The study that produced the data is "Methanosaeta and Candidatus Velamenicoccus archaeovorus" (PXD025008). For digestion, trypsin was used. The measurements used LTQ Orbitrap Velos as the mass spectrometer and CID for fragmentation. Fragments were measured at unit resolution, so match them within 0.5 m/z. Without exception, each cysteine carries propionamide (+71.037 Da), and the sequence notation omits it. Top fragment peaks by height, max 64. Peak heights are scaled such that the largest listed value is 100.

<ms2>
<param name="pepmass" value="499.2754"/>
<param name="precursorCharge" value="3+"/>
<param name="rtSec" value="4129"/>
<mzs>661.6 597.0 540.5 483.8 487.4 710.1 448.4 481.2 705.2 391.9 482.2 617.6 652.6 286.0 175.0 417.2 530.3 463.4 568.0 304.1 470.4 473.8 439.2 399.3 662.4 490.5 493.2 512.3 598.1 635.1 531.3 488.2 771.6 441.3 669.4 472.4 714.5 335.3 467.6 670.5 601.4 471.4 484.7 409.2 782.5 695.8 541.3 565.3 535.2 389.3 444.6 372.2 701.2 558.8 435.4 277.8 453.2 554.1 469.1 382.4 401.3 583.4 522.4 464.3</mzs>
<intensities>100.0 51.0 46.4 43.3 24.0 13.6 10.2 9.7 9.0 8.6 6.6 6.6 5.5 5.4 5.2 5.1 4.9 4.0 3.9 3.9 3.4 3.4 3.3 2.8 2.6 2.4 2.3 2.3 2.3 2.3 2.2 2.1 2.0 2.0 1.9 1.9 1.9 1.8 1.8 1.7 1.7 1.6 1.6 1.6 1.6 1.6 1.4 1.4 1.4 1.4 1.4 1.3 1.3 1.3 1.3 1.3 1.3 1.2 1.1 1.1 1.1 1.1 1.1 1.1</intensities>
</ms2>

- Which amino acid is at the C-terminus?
  R, that is, arginine.

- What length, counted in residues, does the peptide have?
  It has 13 residues.

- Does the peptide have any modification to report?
  None.

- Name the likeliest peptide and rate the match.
  SSELLAILDHIER, secure, 99%

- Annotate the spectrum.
  y11^2 or b12^2	661.6
y10^2 or b11^2	597.0
y9^2 or b10^2	540.5
y8^2	483.8
y7^2	448.4
y12^2	705.2
y6^2	391.9
b5	530.3
b5-H2O	512.3
b5 13C	531.3

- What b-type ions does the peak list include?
  b5.

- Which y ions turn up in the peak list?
  y6, y7, y8 and y12.

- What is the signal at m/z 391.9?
  That's y6^2 at m/z 391.9, in other words the last 6 residues (LDHIER), charge 2+.

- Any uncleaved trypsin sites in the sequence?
  Missed cleavages: none.